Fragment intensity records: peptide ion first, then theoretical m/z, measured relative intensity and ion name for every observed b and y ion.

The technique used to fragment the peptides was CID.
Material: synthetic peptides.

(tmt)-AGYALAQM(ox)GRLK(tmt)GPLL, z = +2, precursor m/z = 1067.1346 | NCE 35
541.866	999	y8++
592.329	999	b4
705.413	999	b5
776.450	999	b6
868.008	999	b12++
904.509	999	b7
1001.587	999	b15++

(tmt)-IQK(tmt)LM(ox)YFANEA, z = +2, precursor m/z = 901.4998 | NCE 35
343.254	100	b1
471.313	200	b2
544.849	200	b5++
626.380	200	b6++
699.915	500	b7++
735.433	500	b8++
792.455	500	b9++
828.571	200	b3
856.976	899	b10++
861.345	999	y7
941.655	200	b4
1088.690	100	b5
1251.754	100	b6

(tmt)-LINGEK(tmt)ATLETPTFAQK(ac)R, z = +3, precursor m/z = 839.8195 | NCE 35
343.254	170	b1
345.224	30	y2
445.248	30	y7++
456.338	110	b2
473.283	90	y3
495.772	10	y8++
544.320	100	y4
557.355	160	b6++
560.293	20	y9++
570.381	90	b3
592.874	320	b7++
616.835	10	y10++
627.403	50	b4
643.398	450	b8++
667.359	20	y11++
691.389	190	y5
699.940	270	b9++
702.878	30	y12++
756.445	260	b5
764.461	999	b10++
792.436	120	y6
814.985	420	b11++
863.511	30	b12++
881.507	290	y13++
889.489	649	y7
914.035	80	b13++
946.028	70	y14++
974.539	220	y15++
987.569	110	b14++
990.537	420	y8
1023.088	170	b15++
1031.560	380	y16++
1087.117	130	b16++
1088.102	380	y17++
1113.703	40	b6
1119.579	290	y9
1172.170	290	b17++
1184.740	40	b7
1232.663	170	y10
1285.788	20	b8
1333.711	150	y11
1398.872	10	b9
1404.748	80	y12
1527.915	20	b10
1628.962	20	b11

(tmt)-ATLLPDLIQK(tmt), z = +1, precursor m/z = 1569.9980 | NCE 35
504.334	100	y2
515.339	160	b3
617.418	70	y3
628.423	370	b4
725.476	10	b5
730.502	420	y4
840.503	400	b6
845.529	10	y5
942.582	999	y6
953.587	220	b7
1055.666	210	y7
1066.671	320	b8
1168.750	130	y8
1194.729	270	b9
1269.798	220	y9

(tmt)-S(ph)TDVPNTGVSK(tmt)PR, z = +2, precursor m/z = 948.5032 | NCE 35
272.172	40	y2
397.169	30	b1
436.779	10	y6++
498.216	20	b2
544.325	20	y8++
592.851	30	y9++
613.243	410	b3
629.430	140	y3
642.385	270	y10++
699.899	20	y11++
712.312	480	b4
716.462	130	y4
750.423	70	y12++
809.364	10	b5
812.921	100	b11++
815.530	20	y5
861.447	50	b12++
872.552	160	y6
923.407	30	b6
973.599	90	y7
1024.455	10	b7
1087.642	30	y8
1180.545	40	b9
1184.695	999	y9
1267.577	30	b10
1283.763	829	y10
1398.790	70	y11
1499.838	50	y12
1624.835	80	b11